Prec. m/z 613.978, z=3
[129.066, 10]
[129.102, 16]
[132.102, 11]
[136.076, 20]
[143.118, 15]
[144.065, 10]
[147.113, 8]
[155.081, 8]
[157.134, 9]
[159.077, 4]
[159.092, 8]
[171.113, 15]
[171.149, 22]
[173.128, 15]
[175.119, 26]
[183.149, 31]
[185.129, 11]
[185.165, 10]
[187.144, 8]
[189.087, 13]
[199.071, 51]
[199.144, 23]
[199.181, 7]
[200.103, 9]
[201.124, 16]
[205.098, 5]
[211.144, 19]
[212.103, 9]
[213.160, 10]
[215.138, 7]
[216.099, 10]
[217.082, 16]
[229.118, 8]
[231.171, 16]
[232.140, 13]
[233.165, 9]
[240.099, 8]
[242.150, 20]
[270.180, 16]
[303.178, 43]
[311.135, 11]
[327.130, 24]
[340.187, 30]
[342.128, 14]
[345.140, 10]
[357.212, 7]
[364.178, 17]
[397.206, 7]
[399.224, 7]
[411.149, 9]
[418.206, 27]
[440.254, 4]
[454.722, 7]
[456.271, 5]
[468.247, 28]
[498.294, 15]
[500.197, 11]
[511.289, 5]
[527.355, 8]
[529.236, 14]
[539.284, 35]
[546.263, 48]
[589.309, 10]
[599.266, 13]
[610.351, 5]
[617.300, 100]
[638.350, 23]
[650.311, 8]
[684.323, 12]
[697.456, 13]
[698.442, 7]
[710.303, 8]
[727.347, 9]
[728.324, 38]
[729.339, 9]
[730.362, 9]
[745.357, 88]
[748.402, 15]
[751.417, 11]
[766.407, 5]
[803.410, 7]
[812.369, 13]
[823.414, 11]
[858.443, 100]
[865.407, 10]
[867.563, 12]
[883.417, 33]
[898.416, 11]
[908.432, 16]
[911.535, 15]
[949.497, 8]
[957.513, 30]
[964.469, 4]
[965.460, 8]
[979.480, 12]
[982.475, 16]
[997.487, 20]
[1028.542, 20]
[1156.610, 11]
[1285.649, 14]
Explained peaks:
| m/z | ion |
|---|---|
| 175.119 | y1 +R |
| 232.140 | y2 +G |
| 303.178 | y3 +A |
| 418.206 | y4 +D |
| 546.263 | y5 +Q |
| 617.300 | y6 +A |
| 745.357 | y7 +Q |
| 858.443 | y8 +L |
| 957.513 | y9 +V |
| 1028.542 | y10 +A |
| 1156.610 | y11 +Q |
| 1285.649 | y12 +E |
| 748.402 | y14++ +PL |
| 217.082 | b2 +DT |
| 345.140 | b3 +Q |
| 684.323 | b6 +PLE |
| 883.417 | b8 +QA |
| 982.475 | b9 +V |
| 529.236 | y5-NH3 |
| 727.347 | y7-H2O |
| 364.178 | y7-H2O++ |
| 199.071 | b2-H2O |
| 327.130 | b3-H2O |
| 865.407 | b8-H2O |
| 964.469 | b9-H2O |
| 965.460 | b9-NH3 |
| 189.087 | a2 |
| 129.066 | int(AG) |
| 143.118 | int(AV-CO) |
| 171.113 | int(AV) |
| 183.149 | int(PL-CO) |
| 185.165 | int(VL-CO) |
| 200.103 | int(QA) |
| 211.144 | int(PL) |
| 213.160 | int(VL) |
| 242.150 | int(LQ) |
| 340.187 | int(PLE) |
| 468.247 | int(QPLE) |
| 539.284 | int(PLEQA) |
| 638.350 | int(PLEQAV) |
Proposed peptide: DTQPLEQAVLQAQDAGR 99%
Modified residues: none
Calculated monoisotopic mass: 1838.9123 Da
Explained intensity: 61%
Bonds covered: 14 of 16
Stretches of unproven order: D1-T2, P4-L5

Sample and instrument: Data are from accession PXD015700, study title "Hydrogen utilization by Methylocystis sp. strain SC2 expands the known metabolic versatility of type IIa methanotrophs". The sample comes from Methylocystis hydrogenophila. Sample conditions: strain: SC2; material: cells. The protein sample was treated with trypsin for digestion. Mass spectrometer used: Q Exactive.